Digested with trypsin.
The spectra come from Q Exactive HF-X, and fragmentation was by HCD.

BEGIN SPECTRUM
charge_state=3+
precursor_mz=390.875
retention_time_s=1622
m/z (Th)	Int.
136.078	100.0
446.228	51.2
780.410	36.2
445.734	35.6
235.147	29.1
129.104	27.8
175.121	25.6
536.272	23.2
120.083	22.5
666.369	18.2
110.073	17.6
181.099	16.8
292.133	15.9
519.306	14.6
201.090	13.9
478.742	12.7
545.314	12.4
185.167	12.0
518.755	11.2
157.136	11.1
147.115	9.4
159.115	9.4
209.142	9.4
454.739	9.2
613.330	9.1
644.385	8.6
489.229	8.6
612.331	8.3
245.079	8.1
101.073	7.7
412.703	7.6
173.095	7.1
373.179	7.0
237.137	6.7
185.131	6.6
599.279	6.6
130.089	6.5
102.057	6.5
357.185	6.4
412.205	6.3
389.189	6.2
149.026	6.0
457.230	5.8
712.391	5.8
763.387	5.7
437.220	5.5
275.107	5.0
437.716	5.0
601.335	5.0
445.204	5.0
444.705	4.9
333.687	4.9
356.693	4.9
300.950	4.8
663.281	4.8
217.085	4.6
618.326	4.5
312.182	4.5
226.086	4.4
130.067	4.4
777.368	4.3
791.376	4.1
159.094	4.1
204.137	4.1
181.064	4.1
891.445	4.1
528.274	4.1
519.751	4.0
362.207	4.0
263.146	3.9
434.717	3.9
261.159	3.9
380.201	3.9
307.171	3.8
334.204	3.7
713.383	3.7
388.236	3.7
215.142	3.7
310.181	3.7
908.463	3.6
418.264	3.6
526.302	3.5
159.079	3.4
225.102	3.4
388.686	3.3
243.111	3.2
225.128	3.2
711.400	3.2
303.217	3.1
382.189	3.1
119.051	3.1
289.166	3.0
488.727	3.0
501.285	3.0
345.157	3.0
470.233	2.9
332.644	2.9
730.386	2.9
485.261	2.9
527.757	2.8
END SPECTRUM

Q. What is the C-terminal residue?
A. Residue: arginine (R).

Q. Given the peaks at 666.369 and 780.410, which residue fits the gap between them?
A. A residue mass of 114.043, that of asparagine (N), matches the observed gap of 114.041.

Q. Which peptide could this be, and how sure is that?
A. VYQNFESKR
Chance of being right: 99%

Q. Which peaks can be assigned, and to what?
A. Q immonium 101.073; E immonium 102.057; F immonium 120.083; Y immonium 136.078; y1 175.121; int(ES) 217.085; a2 235.147; int(QN) 243.111; b2 263.146; int(YQ) 292.133; y2 303.217; y5++ 333.687; y7-H2O++ 445.734; y7-NH3++ 446.228; y7++ 454.739; y4-H2O 501.285; y8-NH3++ 527.757; y8++ 536.272; y5 666.369; y6-NH3 763.387; y6 780.410; y7-NH3 891.445; y7 908.463

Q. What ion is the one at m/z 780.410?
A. Peak at m/z 780.410, assigned y6: the last 6 residues (NFESKR), charge 1+.

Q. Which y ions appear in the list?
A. y1, y2, y5, y6, y7 and y8.

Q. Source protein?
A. MgtC/SapB family protein (RAK27_15490, A0AAW9JWP9, Carnobacterium maltaromaticum), residues 173 to 181.

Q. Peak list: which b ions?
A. b2.